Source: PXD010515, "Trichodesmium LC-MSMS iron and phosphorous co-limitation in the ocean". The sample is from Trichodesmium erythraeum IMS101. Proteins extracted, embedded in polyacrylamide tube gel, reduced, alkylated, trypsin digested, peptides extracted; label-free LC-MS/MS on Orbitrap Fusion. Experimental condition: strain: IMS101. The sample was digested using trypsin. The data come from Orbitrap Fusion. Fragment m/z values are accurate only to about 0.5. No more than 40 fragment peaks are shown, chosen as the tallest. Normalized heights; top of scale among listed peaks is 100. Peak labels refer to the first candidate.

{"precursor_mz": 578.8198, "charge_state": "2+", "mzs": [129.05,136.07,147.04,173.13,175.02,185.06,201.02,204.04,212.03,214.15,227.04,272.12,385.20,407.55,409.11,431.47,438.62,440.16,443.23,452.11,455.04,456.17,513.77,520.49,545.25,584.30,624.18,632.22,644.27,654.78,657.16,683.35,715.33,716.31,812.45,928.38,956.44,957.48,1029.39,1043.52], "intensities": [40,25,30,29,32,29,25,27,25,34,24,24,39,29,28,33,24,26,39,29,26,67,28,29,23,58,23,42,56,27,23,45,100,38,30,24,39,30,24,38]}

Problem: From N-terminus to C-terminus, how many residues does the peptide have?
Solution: 11 residues long.

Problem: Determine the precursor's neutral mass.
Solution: Result 1155.625 Da; calc: (m/z − 1.00728) × 2.

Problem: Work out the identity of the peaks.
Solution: 173.13 a2, 175.02 y1, 201.02 b2, 272.12 y2, 385.20 y3, 456.17 y4, 545.25 a6, 584.30 y5, 683.35 y6, 812.45 y7, 956.44 y9, 957.48 y9 isotope, 1043.52 y10

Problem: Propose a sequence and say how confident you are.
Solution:
- LSSGEVQAIPR 99%

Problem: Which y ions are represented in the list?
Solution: y1, y2, y3, y4, y5, y6, y7, y9 and y10.

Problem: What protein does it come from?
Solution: FHA domain containing protein (Tery_1337, Q116C1), residues 330 to 340.